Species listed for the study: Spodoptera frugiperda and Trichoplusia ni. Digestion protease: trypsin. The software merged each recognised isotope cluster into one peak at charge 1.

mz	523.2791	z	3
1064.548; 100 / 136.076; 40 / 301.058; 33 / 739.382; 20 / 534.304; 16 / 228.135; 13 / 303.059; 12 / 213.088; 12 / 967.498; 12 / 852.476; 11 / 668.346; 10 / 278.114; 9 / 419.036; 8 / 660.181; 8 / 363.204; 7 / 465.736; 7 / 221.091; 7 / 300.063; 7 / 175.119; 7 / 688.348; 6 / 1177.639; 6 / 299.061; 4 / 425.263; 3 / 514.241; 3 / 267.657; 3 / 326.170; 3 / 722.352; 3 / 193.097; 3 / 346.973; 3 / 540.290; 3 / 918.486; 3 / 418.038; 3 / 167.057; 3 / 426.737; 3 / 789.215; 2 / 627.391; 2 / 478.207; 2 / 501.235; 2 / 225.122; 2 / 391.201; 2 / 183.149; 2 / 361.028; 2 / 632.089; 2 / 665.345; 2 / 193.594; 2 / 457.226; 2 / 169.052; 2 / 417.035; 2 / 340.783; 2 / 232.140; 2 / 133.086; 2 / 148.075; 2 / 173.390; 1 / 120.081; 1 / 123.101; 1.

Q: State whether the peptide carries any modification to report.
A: No reportable modification.

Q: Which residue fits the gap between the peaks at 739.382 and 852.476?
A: Difference 113.094, in line with leucine or isoleucine (L/I) (residue mass 113.084).

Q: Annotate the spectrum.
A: 175.119 = y1 | 425.263 = y3 | 540.290 = y4 | 668.346 = y5 | 739.382 = y6 | 852.476 = y7 | 426.737 = y7²⁺ | 967.498 = y8 | 1064.548 = y9 | 1177.639 = y10 | 221.091 = b2 | 278.114 = b3 | 391.201 = b4 | 326.170 = y5-NH3²⁺ | 722.352 = y6-NH3 | 688.348 = b13-H2O²⁺ | 193.097 = a2 | 363.204 = a4 | 213.088 = int. PD | 228.135 = int. GGI | 136.076 = Imm-Y

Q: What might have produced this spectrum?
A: YGGIIPDIAQDLHR (high)

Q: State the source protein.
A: N(6)-L-threonylcarbamoyladenine synthase (LOC113495292, A0A7E5VNA4, Trichoplusia ni), residues 74 to 87.

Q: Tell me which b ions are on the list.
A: b2, b3 and b4.

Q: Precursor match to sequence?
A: The m/z calculates to 523.2791, so the error is 0.0 ppm.